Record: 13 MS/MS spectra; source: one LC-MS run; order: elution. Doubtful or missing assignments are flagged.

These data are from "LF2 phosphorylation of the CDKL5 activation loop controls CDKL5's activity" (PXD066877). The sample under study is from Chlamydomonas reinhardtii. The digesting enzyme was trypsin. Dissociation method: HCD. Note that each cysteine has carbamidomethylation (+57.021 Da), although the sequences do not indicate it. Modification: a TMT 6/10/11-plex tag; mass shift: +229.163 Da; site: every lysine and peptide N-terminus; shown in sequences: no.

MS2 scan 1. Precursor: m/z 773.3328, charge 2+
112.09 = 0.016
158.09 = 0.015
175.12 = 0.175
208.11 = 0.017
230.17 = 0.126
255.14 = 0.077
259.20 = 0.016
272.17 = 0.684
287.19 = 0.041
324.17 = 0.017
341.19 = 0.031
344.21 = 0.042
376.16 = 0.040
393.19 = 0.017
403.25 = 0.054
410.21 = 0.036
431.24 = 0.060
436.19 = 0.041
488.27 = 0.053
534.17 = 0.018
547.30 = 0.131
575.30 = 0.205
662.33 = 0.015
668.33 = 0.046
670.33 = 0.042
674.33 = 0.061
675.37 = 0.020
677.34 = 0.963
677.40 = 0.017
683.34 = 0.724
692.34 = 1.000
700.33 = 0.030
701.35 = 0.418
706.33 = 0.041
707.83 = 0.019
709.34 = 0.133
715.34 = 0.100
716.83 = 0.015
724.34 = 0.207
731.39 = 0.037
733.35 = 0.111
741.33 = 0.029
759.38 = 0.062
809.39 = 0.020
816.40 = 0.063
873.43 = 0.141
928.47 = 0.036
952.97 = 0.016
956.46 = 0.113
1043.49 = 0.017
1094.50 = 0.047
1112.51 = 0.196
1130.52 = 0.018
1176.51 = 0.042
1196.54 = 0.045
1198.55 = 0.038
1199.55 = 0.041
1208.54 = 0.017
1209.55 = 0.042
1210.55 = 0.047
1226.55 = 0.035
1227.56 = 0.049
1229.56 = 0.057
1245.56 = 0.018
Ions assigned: 175.12 = y1, 272.17 = y2, 287.19 = b1, 344.21 = b2, 431.24 = b3, 488.27 = b4, 575.30 = b5, 759.38 = b7, 816.40 = b8, 873.43 = b9, 158.09 = y1-NH3, 255.14 = y2-NH3, 341.19 = y3-H3PO4, 956.46 = b10-CH4SO, 1043.49 = b11-CH4SO, 1176.51 = b12-H3PO4, 259.20 = a1, 403.25 = a3, 547.30 = a5, 731.39 = a7, 724.34 = precursor-H3PO4 2+, 741.33 = precursor-CH4SO 2+, 112.09 = immonium R-NH3, 230.17 = cleaved tag
ID: GGSGSPSGGM[Oxidation]SS[Phospho]PR - good, 95%
Modified residues: oxidation on M10 and phosphorylation on S12
Cleavages seen: 10 of 13
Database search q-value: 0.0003
Precursor neutral mass: 1544.651 Da

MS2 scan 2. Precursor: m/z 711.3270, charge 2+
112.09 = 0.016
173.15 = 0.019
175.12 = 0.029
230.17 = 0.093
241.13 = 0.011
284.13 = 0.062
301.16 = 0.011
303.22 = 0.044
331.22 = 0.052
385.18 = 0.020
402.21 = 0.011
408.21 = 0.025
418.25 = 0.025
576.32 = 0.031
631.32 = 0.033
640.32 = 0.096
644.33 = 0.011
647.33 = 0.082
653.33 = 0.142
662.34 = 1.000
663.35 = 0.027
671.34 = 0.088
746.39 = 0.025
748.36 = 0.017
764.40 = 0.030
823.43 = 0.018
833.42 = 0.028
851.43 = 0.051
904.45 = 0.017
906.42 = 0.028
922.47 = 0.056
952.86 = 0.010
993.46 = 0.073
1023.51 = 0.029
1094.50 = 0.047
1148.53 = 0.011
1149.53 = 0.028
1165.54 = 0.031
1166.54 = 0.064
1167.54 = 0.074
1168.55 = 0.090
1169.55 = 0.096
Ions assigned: 175.12 = y1, 331.22 = b1, 418.25 = b2, 576.32 = b4, 663.35 = b5, 764.40 = b6, 851.43 = b7, 922.47 = b8, 1023.51 = b9, 301.16 = y3-H3PO4, 402.21 = y4-H3PO4, 748.36 = y8-H3PO4, 906.42 = y10-H3PO4, 993.46 = y11-H3PO4, 746.39 = b6-H2O, 833.42 = b7-H2O, 904.45 = b8-H2O, 303.22 = a1, 823.43 = a7, 662.34 = precursor-H3PO4 2+, 112.09 = immonium R-NH3, 230.17 = cleaved tag
ID: TSGTSTSATGS[Phospho]R - firm, 98%
Modified residues: phosphorylation on S11
Cleavages seen: 9 of 11
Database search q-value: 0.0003
Source protein: Cilia- and flagella-associated protein 206 (CHLRE_04g230340v5, A0A2K3DUY6)
Precursor neutral mass: 1420.639 Da

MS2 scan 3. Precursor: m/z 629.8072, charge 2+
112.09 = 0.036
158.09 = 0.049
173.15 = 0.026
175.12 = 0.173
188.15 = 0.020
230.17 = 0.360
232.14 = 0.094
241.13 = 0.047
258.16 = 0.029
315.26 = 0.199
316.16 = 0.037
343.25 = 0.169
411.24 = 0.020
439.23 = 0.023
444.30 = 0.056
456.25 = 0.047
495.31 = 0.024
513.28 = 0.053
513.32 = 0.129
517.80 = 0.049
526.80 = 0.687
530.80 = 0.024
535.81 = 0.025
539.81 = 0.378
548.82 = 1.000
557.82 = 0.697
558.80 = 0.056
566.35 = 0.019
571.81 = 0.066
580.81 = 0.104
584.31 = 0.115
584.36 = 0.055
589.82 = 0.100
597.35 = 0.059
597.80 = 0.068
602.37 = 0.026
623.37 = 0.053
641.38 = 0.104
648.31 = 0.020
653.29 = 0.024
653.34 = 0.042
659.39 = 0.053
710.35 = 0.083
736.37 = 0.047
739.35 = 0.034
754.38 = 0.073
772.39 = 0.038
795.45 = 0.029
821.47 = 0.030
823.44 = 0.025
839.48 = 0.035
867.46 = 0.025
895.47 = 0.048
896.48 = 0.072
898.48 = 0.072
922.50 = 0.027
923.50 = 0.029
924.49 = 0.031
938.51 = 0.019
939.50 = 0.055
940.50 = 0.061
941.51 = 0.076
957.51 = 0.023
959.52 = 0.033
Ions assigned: 175.12 = y1, 648.31 = y6, 343.25 = b1, 444.30 = b2, 739.35 = b5, 158.09 = y1-NH3, 258.16 = y2-CH4SO, 456.25 = y4-CH4SO, 513.28 = y5-CH4SO, 584.31 = y6-CH4SO, 513.32 = b3-H3PO4, 584.36 = b4-H3PO4, 641.38 = b5-H3PO4, 839.48 = b7-H3PO4, 315.26 = a1, 580.81 = precursor-H3PO4 2+, 597.80 = precursor-CH4SO 2+, 112.09 = immonium R-NH3, 230.17 = cleaved tag
ID: ITS[Phospho]AGPTM[Oxidation]R - good, 95%
Modified residues: phosphorylation on S3 and oxidation on M8
Cleavages seen: 5 of 8
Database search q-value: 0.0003
Source protein: Uncharacterized protein (CHLRE_03g156700v5, A0A2K3DW27)
Precursor neutral mass: 1257.600 Da

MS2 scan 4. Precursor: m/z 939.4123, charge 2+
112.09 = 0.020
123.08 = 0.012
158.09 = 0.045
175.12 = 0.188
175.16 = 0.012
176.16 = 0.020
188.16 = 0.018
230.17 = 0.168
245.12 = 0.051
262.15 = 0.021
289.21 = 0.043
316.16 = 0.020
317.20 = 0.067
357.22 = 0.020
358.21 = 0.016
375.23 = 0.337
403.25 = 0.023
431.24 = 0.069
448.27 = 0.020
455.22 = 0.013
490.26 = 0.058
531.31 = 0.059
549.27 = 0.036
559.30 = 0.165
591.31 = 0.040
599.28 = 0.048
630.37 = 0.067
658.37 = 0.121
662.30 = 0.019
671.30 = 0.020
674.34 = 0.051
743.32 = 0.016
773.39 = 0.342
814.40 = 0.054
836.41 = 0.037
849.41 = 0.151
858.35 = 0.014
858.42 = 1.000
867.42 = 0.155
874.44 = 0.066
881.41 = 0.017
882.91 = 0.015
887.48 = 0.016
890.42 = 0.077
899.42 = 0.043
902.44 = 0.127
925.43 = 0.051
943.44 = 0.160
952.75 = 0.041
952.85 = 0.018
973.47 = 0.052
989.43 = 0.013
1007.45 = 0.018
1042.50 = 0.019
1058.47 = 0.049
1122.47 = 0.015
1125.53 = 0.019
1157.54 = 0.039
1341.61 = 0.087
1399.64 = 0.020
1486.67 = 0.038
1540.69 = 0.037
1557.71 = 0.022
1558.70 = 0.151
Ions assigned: 175.12 = y1, 262.15 = y2, 375.23 = y3, 490.26 = y4, 591.31 = y5, 317.20 = b1, 431.24 = b2, 559.30 = b3, 658.37 = b4, 773.39 = b5, 902.44 = b6, 973.47 = b7, 158.09 = y1-NH3, 245.12 = y2-NH3, 357.22 = y3-H2O, 358.21 = y3-NH3, 674.34 = y6-CH4SO, 1007.45 = y9-H3PO4, 1042.50 = b8-H3PO4, 1122.47 = b8-H2O, 289.21 = a1, 403.25 = a2, 531.31 = a3, 630.37 = a4, 874.44 = a6, 890.42 = precursor-H3PO4 2+, 112.09 = immonium R-NH3, 230.17 = cleaved tag
ID: SNQVDEAS[Phospho]M[Oxidation]TDLSR - firm, 98%
Modified residues: phosphorylation on S8 and oxidation on M9
Cleavages seen: 12 of 13
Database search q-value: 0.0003
Source protein: non-specific serine/threonine protein kinase (CHLRE_05g232750v5, Q6UPR2)
Precursor neutral mass: 1876.810 Da

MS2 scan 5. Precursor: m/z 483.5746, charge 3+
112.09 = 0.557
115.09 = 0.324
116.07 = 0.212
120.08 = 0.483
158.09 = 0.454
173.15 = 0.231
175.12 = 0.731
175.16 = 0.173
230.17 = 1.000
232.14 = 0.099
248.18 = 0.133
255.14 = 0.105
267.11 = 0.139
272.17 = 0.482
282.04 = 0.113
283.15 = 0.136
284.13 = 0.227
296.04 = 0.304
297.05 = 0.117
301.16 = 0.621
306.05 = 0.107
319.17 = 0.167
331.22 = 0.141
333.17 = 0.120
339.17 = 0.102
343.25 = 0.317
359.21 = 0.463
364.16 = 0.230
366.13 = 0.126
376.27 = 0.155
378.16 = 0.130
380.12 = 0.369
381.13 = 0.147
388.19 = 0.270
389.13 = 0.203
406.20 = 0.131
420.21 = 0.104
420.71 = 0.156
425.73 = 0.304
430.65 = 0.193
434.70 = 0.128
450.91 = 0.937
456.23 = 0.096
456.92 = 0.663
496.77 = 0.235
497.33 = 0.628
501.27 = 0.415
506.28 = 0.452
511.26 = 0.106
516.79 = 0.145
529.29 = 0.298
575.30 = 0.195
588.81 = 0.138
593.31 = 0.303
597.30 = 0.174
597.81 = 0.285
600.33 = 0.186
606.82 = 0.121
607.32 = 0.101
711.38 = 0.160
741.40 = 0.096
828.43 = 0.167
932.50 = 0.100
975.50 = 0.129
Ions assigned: 175.12 = y1, 232.14 = y2, 319.17 = y3, 359.21 = b1, 506.28 = b2, 593.31 = b3, 425.73 = b5 2+, 158.09 = y1-NH3, 301.16 = y3-H2O, 388.19 = y4-H3PO4, 501.27 = y5-H3PO4, 496.77 = y9-H3PO4 2+, 575.30 = b3-H2O, 516.79 = b7-H3PO4 2+, 588.81 = b9-H3PO4 2+, 331.22 = a1, 450.91 = precursor-H3PO4 3+, 112.09 = immonium R-NH3, 120.08 = immonium F, 230.17 = cleaved tag
ID: EFSTRLS[Phospho]SGR - good, 95%
Modified residues: phosphorylation on S7
Cleavages seen: 7 of 9
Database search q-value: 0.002
Source protein: Uncharacterized protein (CHLRE_02g145850v5, A8J0X0)
Precursor neutral mass: 1447.702 Da

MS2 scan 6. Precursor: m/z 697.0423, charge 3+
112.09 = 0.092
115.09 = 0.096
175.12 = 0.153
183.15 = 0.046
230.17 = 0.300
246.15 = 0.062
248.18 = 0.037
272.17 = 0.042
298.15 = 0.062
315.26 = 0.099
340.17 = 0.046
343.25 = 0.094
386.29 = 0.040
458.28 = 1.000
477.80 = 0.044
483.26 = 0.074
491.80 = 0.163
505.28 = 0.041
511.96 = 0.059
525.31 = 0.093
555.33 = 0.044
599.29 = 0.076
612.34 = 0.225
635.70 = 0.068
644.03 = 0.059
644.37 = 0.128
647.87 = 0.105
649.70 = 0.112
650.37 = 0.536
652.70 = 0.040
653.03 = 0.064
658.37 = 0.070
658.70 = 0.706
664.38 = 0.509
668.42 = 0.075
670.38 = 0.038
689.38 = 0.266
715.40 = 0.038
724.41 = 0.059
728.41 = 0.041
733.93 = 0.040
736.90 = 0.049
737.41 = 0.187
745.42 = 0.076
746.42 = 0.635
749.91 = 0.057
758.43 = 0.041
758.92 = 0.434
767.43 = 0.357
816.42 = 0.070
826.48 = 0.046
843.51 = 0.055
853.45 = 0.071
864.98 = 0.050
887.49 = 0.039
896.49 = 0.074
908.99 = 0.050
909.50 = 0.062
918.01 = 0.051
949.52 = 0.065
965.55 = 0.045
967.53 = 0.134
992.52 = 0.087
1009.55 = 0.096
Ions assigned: 175.12 = y1, 246.15 = y2, 816.42 = y15 2+, 343.25 = b1, 458.28 = b2, 555.33 = b3, 668.42 = b4, 826.48 = b6, 491.80 = b7 2+, 483.26 = y5-H3PO4, 1009.55 = y10-H3PO4, 505.28 = y10-H3PO4 2+, 767.43 = y15-H3PO4 2+, 965.55 = b7-NH3, 746.42 = b12-NH3 2+, 315.26 = a1, 664.38 = precursor-H3PO4 3+, 525.31 = internal-PLTGR, 112.09 = immonium R-NH3, 230.17 = cleaved tag
ID: IDPLTGRPTTARPAS[Phospho]AR - fair, 80%; or IDPLTGRPTT[Phospho]ARPASAR - speculative, 10%; or IDPLTGRPT[Phospho]TARPASAR - speculative, 5%
The site of the modification is ambiguous.
Source protein: Nephrocystin 3-like N-terminal domain-containing protein (CHLRE_01g039500v5, A0A2K3E799)
Precursor neutral mass: 2088.105 Da

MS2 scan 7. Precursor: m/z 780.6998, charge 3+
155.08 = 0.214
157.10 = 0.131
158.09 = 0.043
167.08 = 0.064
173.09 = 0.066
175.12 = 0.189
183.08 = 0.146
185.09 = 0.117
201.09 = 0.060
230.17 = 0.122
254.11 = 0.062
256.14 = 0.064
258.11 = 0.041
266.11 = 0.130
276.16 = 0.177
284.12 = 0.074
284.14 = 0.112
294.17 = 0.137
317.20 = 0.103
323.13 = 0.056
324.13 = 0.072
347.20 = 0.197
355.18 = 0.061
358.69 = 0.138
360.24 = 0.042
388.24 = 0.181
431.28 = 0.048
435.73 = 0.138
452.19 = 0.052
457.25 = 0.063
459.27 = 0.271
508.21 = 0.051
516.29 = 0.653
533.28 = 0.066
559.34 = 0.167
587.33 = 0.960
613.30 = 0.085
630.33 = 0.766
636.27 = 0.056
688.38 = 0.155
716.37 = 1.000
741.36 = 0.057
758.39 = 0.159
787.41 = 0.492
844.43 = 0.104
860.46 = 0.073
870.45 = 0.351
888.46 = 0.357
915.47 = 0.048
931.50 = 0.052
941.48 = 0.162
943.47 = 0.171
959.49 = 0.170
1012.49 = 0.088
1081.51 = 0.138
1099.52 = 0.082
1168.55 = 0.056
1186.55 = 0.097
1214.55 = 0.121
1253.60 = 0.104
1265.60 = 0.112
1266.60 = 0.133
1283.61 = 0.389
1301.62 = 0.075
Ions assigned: 175.12 = y1, 276.16 = y2, 347.20 = y3, 533.28 = y4, 630.33 = y5, 758.39 = y6, 943.47 = y8, 317.20 = b1, 388.24 = b2, 459.27 = b3, 516.29 = b4, 587.33 = b5, 716.37 = b6, 787.41 = b7, 888.46 = b8, 959.49 = b9, 158.09 = y1-NH3, 613.30 = y5-NH3, 741.36 = y6-NH3, 1012.49 = y9-H3PO4, 1099.52 = y10-H3PO4, 1186.55 = y11-H3PO4, 1283.61 = y12-H3PO4, 870.45 = b8-H2O, 941.48 = b9-H2O, 360.24 = a2, 431.28 = a3, 559.34 = a5, 688.38 = a6, 860.46 = a8, 931.50 = a9, 155.08 = internal-AT-H2O, 157.10 = internal-PS-CO, 167.08 = internal-PS-H2O, 173.09 = internal-AT, 183.08 = internal-AE-H2O, 185.09 = internal-PS, 201.09 = internal-AE, 256.14 = internal-PW-CO, 258.11 = internal-GAE, 284.14 = internal-PW, 355.18 = internal-PWA, 230.17 = cleaved tag
ID: SAAGAEATAPSSS[Phospho]GQQPWATR - fair, 80%; or SAAGAEATAPSS[Phospho]SGQQPWATR - speculative, 15%
The site of the modification is ambiguous.
Source protein: Uncharacterized protein (CHLRE_08g375050v5, A8IZF3)
Precursor neutral mass: 2339.078 Da

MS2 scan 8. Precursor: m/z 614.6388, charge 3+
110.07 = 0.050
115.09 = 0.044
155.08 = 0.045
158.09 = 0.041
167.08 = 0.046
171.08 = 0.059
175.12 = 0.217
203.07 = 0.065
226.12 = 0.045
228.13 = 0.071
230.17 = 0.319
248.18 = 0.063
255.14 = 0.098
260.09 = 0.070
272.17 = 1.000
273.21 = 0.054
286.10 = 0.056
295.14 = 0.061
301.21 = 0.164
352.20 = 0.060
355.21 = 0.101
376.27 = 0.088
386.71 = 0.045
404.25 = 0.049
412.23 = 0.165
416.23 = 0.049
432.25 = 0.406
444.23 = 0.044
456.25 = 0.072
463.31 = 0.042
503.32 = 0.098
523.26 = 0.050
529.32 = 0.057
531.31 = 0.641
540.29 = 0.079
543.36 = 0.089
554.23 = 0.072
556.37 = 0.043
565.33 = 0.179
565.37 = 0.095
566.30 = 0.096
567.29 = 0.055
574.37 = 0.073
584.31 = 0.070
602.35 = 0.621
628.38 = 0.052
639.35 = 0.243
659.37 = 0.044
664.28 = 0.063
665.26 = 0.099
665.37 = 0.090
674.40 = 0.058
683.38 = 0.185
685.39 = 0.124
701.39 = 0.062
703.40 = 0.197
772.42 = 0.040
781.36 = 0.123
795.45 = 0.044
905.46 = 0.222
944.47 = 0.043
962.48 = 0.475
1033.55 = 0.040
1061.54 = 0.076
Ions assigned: 175.12 = y1, 272.17 = y2, 554.23 = y4, 781.36 = y6, 301.21 = b1, 432.25 = b2, 531.31 = b3, 602.35 = b4, 703.40 = b5, 905.46 = b7, 962.48 = b8, 1061.54 = b9, 158.09 = y1-NH3, 255.14 = y2-NH3, 355.21 = y3-H3PO4, 456.25 = y4-H3PO4, 584.31 = y5-H3PO4, 664.28 = y5-H2O, 665.26 = y5-NH3, 683.38 = y6-H3PO4, 685.39 = b5-H2O, 772.42 = b6-H2O, 944.47 = b8-H2O, 273.21 = a1, 404.25 = a2, 503.32 = a3, 1033.55 = a9, 203.07 = internal-SD, 228.13 = internal-VQ, 260.09 = internal-SDG, 230.17 = cleaved tag
ID: AMVATSDGVVQTT[Phospho]PR - firm, 98%
Modified residues: phosphorylation on T13
Cleavages seen: 11 of 14
Source protein: Uncharacterized protein (CHLRE_03g159000v5, A0A2K3DW89)
Precursor neutral mass: 1840.895 Da

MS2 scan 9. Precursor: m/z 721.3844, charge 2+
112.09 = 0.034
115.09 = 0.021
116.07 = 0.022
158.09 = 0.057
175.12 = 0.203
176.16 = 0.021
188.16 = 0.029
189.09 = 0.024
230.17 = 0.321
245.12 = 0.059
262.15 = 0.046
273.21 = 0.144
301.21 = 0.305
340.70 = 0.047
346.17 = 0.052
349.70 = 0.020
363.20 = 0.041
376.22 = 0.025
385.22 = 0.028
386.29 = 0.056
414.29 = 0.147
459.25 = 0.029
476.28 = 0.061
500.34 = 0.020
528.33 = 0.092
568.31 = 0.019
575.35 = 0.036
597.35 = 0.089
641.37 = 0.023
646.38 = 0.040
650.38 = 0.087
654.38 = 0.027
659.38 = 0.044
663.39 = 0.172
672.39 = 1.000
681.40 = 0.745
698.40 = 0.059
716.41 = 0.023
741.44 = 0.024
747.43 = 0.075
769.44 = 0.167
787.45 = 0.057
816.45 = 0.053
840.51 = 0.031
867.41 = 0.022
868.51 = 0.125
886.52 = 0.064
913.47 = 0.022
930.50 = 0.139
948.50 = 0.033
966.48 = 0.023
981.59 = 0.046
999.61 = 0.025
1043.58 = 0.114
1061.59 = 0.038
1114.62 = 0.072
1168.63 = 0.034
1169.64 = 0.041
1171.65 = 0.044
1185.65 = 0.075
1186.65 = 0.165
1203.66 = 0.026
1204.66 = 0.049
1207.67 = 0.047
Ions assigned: 175.12 = y1, 262.15 = y2, 363.20 = y3, 476.28 = y4, 575.35 = y5, 646.38 = y6, 747.43 = y7, 301.21 = b1, 414.29 = b2, 528.33 = b3, 867.41 = b6, 966.48 = b7, 158.09 = y1-NH3, 245.12 = y2-NH3, 346.17 = y3-NH3, 459.25 = y4-NH3, 816.45 = y8-H3PO4, 930.50 = y9-H3PO4, 1043.58 = y10-H3PO4, 597.35 = b4-H3PO4, 698.40 = b5-H3PO4, 769.44 = b6-H3PO4, 868.51 = b7-H3PO4, 981.59 = b8-H3PO4, 273.21 = a1, 386.29 = a2, 500.34 = a3, 672.39 = precursor-H3PO4 2+, 189.09 = internal-TS, 112.09 = immonium R-NH3, 230.17 = cleaved tag
ID: AINS[Phospho]TAVLTSR - firm, 98%
Modified residues: phosphorylation on S4
Cleavages seen: 10 of 10
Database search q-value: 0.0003
Source protein: Uncharacterized protein (CHLRE_16g674600v5, A0A2K3CVH4)
Precursor neutral mass: 1440.754 Da

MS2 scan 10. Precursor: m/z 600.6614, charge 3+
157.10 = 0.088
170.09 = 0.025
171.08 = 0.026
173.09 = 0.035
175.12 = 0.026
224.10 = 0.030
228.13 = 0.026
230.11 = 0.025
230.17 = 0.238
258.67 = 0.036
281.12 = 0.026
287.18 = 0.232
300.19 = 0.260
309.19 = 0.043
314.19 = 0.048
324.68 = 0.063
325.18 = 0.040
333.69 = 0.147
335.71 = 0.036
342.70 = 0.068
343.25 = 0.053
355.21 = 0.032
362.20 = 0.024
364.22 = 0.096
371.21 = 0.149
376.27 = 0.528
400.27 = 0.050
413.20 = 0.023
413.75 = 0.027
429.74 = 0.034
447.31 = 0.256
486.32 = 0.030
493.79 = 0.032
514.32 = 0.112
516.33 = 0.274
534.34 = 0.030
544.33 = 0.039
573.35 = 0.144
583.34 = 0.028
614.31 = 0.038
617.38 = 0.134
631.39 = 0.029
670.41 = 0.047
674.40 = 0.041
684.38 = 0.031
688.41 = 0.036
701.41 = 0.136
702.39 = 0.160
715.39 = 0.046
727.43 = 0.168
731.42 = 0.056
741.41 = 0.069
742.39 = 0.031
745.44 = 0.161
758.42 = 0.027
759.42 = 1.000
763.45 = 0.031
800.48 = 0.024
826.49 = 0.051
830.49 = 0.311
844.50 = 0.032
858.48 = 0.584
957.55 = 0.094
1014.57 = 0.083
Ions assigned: 376.27 = y1, 447.31 = y2, 614.31 = y3, 343.25 = b1, 400.27 = b2, 514.32 = b3, 702.39 = b5, 759.42 = b6, 858.48 = b7, 957.55 = b8, 1014.57 = b9, 516.33 = y3-H3PO4, 258.67 = y3-H3PO4 2+, 617.38 = y4-H3PO4, 309.19 = y4-H3PO4 2+, 688.41 = y5-H3PO4, 745.44 = y6-H3PO4, 413.20 = y6-H2O 2+, 844.50 = y7-H3PO4, 583.34 = b4-H2O, 684.38 = b5-H2O, 741.41 = b6-H2O, 742.39 = b6-NH3, 486.32 = a3, 674.40 = a5, 731.42 = a6, 830.49 = a7, 157.10 = internal-GV, 173.09 = internal-AT, 228.13 = internal-VGA, 230.11 = internal-GAT, 230.17 = cleaved tag
ID: LGNSTGVVGATS[Phospho]AK - firm, 98%
Modified residues: phosphorylation on S12
Cleavages seen: 11 of 13
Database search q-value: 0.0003
Precursor neutral mass: 1798.962 Da

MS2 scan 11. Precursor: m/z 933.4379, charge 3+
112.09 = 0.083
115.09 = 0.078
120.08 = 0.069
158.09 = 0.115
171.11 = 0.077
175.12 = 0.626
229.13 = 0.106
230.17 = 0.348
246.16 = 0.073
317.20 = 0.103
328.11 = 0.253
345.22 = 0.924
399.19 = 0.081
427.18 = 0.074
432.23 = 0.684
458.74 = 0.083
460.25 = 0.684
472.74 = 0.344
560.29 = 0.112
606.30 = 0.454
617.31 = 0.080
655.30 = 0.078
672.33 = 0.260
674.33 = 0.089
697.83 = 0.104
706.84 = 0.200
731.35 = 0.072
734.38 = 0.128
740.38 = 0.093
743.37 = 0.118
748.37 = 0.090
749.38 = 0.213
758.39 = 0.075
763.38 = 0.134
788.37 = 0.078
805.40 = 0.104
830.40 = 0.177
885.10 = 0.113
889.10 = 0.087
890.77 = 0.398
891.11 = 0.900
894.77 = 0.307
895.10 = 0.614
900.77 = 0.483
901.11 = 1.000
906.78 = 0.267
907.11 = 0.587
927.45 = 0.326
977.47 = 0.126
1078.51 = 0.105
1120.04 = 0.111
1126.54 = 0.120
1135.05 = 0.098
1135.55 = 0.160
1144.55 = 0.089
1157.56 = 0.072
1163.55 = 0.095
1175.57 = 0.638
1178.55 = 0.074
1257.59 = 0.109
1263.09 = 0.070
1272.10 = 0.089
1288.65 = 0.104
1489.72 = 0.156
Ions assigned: 175.12 = y1, 246.16 = y2, 345.22 = y3, 460.25 = y4, 672.33 = y6, 743.37 = y7, 830.40 = y8, 977.47 = y9, 1078.51 = y10, 1175.57 = y11, 1288.65 = y12, 1489.72 = y14, 317.20 = b1, 432.23 = b2, 560.29 = b4, 617.31 = b5, 674.33 = b6, 731.35 = b7, 788.37 = b8, 472.74 = b9 2+, 158.09 = y1-NH3, 229.13 = y2-NH3, 1157.56 = y11-H2O, 1135.05 = y24-H3PO4 2+, 606.30 = b12-H3PO4 2+, 706.84 = b14-H3PO4 2+, 763.38 = b15-H3PO4 2+, 1178.55 = b23-H3PO4 2+, 900.77 = precursor-H3PO4 3+, 171.11 = internal-VA, 328.11 = internal-PDD, 427.18 = internal-PDDV, 112.09 = immonium R-NH3, 120.08 = immonium F, 230.17 = cleaved tag, 901.11 = precursor-H3PO4 3+ isotope, 1135.55 = y24-H3PO4 2+ isotope
ID: SDGAGGGGRPST[Phospho]SNLPTFSAPDDVAR - fair, 75%; or SDGAGGGGRPS[Phospho]TSNLPTFSAPDDVAR - speculative, 25%
The site of the modification is ambiguous.
Source protein: adenylate kinase (CHLRE_06g249900v5, A8HYW3)
Precursor neutral mass: 2797.292 Da

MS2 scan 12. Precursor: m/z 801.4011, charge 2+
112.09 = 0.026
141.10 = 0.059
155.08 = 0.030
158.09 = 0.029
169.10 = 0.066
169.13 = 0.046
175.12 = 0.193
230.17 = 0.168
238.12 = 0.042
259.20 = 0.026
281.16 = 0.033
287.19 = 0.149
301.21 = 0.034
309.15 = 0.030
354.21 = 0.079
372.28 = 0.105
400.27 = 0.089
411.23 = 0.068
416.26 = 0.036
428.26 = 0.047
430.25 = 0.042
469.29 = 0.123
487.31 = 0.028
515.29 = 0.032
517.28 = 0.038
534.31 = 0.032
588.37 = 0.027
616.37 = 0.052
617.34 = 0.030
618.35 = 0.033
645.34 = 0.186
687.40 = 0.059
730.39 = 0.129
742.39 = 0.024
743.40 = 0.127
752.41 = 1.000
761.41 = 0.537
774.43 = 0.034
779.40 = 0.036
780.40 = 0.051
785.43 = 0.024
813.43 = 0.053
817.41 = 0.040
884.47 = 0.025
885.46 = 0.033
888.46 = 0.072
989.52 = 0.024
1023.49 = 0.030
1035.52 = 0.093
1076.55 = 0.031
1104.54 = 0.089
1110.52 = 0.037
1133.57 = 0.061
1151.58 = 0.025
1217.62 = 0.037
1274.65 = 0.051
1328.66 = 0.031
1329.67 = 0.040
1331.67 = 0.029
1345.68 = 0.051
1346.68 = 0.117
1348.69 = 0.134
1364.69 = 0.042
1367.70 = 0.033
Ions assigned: 175.12 = y1, 428.26 = y4, 515.29 = y5, 817.41 = y8, 1035.52 = y10, 287.19 = b1, 400.27 = b2, 158.09 = y1-NH3, 354.21 = y3-NH3, 411.23 = y4-NH3, 1104.54 = y11-H3PO4, 1217.62 = y12-H3PO4, 469.29 = b3-H3PO4, 616.37 = b4-H3PO4, 687.40 = b5-H3PO4, 774.43 = b6-H3PO4, 989.52 = b8-H3PO4, 1076.55 = b9-H3PO4, 1133.57 = b10-H3PO4, 259.20 = a1, 372.28 = a2, 752.41 = precursor-H3PO4 2+, 155.08 = internal-GP, 112.09 = immonium R-NH3, 230.17 = cleaved tag
ID: GLS[Phospho]FASNTSGPVR - firm, 99%
Modified residues: phosphorylation on S3
Cleavages seen: 7 of 12
Source protein: Uncharacterized protein (CHLRE_06g308650v5, A0A2K3DRI4)
Precursor neutral mass: 1600.788 Da

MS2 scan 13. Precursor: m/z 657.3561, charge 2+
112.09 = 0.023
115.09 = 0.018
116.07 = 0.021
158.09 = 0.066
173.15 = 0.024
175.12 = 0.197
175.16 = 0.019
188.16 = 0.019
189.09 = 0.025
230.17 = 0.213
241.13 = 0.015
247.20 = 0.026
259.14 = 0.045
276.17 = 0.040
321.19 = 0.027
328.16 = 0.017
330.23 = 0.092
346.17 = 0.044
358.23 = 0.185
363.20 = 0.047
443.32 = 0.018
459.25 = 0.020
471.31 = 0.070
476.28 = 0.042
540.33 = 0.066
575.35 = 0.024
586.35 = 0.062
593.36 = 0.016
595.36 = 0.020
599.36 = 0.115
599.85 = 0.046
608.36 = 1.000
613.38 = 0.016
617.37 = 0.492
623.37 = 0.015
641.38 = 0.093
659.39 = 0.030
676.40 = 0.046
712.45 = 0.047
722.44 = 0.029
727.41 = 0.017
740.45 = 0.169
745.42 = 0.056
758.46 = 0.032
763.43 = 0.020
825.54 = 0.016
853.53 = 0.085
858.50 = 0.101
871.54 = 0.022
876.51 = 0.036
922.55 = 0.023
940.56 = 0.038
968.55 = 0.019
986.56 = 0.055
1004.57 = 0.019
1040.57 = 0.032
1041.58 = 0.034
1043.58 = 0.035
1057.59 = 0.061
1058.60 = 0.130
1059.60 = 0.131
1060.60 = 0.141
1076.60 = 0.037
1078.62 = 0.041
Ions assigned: 175.12 = y1, 276.17 = y2, 363.20 = y3, 476.28 = y4, 575.35 = y5, 676.40 = y6, 358.23 = b1, 471.31 = b2, 158.09 = y1-NH3, 259.14 = y2-NH3, 346.17 = y3-NH3, 459.25 = y4-NH3, 745.42 = y7-H3PO4, 858.50 = y8-H3PO4, 540.33 = b3-H3PO4, 641.38 = b4-H3PO4, 740.45 = b5-H3PO4, 853.53 = b6-H3PO4, 940.56 = b7-H3PO4, 330.23 = a1, 443.32 = a2, 608.36 = precursor-H3PO4 2+, 189.09 = internal-ST, 112.09 = immonium R-NH3, 230.17 = cleaved tag
ID: QLS[Phospho]TVLSTR - firm, 99%
Modified residues: phosphorylation on S3
Cleavages seen: 8 of 8
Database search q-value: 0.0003
Source protein: Uncharacterized protein (CHLRE_01g019900v5, A0A2K3E5Z8)
Precursor neutral mass: 1312.698 Da